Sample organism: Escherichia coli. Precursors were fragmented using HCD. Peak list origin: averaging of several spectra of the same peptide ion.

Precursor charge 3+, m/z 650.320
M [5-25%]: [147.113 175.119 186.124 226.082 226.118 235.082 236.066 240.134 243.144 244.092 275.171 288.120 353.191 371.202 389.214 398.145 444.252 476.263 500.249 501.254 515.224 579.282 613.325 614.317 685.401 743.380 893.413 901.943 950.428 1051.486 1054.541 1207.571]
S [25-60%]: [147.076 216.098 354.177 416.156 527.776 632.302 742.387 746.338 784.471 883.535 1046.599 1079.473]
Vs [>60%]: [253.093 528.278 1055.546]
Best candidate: RWTGMNFGEKPQQGGKQ, probability 99%
Elemental formula: C84H129N27O25S
Calculated monoisotopic mass: 1947.9374 Da
Share of listed intensity explained: 32%
Bond coverage: 10 of 16
Protein match: Beta-glucuronidase (uidA, P05804)
Organism: Escherichia coli
Assigned peaks: 147.08 is y1 | 275.17 is y2 | 389.21 is y4 | 742.39 is y7 | 501.25 is b4 | 632.30 is b5 | 746.34 is b6 | 893.41 is b7 | 950.43 is b8 | 1079.47 is b9 | 1207.57 is b10 | 901.94 is b16++ | 371.20 is y4-H2O | 1051.49 is a9 | 243.14 is int. GGK | 354.18 is int. PQQ | 743.38 is y7 M+1